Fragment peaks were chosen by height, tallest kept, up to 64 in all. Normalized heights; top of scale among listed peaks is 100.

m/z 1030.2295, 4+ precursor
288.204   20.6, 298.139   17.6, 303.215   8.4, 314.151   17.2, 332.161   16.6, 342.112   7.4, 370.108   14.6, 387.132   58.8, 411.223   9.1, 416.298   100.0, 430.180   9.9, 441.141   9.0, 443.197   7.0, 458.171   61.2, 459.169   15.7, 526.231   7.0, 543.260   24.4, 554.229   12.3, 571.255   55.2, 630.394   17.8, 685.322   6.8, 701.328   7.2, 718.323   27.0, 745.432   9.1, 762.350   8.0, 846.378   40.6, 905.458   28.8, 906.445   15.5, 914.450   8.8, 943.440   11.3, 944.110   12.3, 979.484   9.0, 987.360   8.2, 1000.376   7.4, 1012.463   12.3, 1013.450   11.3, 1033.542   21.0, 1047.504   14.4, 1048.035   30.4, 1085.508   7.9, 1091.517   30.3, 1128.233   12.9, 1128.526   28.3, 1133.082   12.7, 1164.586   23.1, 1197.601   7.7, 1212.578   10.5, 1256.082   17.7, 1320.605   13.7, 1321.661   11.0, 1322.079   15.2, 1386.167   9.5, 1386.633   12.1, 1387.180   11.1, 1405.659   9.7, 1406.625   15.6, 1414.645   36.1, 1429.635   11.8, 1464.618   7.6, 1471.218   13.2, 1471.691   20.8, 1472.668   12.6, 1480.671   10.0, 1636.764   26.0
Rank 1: C(cam)PEALFQPSFLGMESC(cam)GIHETTFNSIMKC(cam)DVDIRK [0.99]
Monoisotopic mass: 4116.8876 Da; Precursor mass error: +0.3 ppm; Explained intensity: 63%; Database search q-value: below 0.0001; Observed mass: 4116.889 Da; Order not shown by the fragments: C1-E3, S9-L11, G12-E14, C16-I18, H19-E20, T21-F23, N24-I26, V31-D32, R34-K35
Identified fragments: 303.215 y2 +RK, 416.298 y3 +I, 630.394 y5 +VD, 745.432 y6 +D, 905.458 y7 +C(cam), 1033.542 y8 +K, 1164.586 y9 +M, 914.450 y15^2+, 1047.504 y17^2+ +HE, 1212.578 y20^2+ +C(cam)GI, 1256.082 y21^2+ +S, 1414.645 y24^2+ +GME, 1636.764 y28^2+, 1091.517 y28^3+, 387.132 b3 +C(cam)PE, 458.171 b4 +A, 571.255 b5 +L, 718.323 b6 +F, 846.378 b7 +Q, 943.440 b8 +P, 1320.605 b23^2+, 1405.659 y24-18^2+, 1012.463 b9-18, 1013.450 b9-17, 543.260 a5, 298.139 int. PEA, 314.151 int. PSF-18, 332.161 int. PSF, 411.223 int. PEAL

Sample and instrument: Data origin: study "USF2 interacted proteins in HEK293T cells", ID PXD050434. Source species: Homo sapiens. GFP-USF2 overexpressed in HEK293T; GFP-Trap magnetic bead pull-down; eluates purified and analysed by LC-MS/MS on an Orbitrap Exploris 240. Experimental condition: strain: HEK293T; material: cells; genotype: overexpression of GFP-USF2; treatment: GFP-Trap pull-down (bait GFP-USF2); extract: GFP-Trap eluate. Enzyme used for proteolysis: trypsin. Mass spectrometer: Orbitrap Exploris 240. Fragmentation method: HCD.